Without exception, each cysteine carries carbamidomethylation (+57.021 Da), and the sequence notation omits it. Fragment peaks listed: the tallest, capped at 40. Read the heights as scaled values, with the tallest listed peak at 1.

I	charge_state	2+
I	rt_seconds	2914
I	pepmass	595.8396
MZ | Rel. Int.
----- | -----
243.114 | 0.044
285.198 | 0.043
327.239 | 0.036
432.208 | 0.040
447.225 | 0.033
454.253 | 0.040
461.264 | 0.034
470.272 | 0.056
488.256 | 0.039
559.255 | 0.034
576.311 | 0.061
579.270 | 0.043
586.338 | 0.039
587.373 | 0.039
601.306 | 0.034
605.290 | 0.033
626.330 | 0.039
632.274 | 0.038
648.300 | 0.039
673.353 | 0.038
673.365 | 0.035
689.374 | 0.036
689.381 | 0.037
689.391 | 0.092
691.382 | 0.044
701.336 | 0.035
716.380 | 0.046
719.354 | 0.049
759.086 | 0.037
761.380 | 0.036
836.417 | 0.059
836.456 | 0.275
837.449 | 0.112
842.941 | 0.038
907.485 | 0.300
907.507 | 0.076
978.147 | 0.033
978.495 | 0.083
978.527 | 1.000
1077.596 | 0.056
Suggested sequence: IVAAFDINSLK (99%)
Elemental formula: C55H91N13O16 | Calculated monoisotopic mass: 1189.6707 Da | Error: -5.1 ppm | Backbone bonds with an ion: 6 of 10 | Protein match: Myo-inositol-1-phosphate synthase GAPDH-like domain-containing protein (NEF87_002820, A0ABY6HSZ8) | Taxon: Candidatus Lokiarchaeum | Precursor neutral mass: 1189.665 Da | Stretches of unproven order: D6-I7, N8-K11
What each peak is: 447.23 [int(AFDI)]; 454.25 [y8^2]; 461.26 [y4]; 689.38 [y6]; 836.46 [y7]; 907.49 [y8]; 978.53 [y9]; 1077.60 [y10]

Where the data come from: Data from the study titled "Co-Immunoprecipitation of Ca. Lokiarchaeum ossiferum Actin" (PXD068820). The sample originates from Candidatus Lokiarchaeum ossiferum. Conditions of this sample: material: formaldehyde-crosslinked cell lysate; treatment: IgG beads (control); extract: immunoprecipitation, on-bead digest. The proteins were cleaved with trypsin. Note that the instrument was timsTOF HT.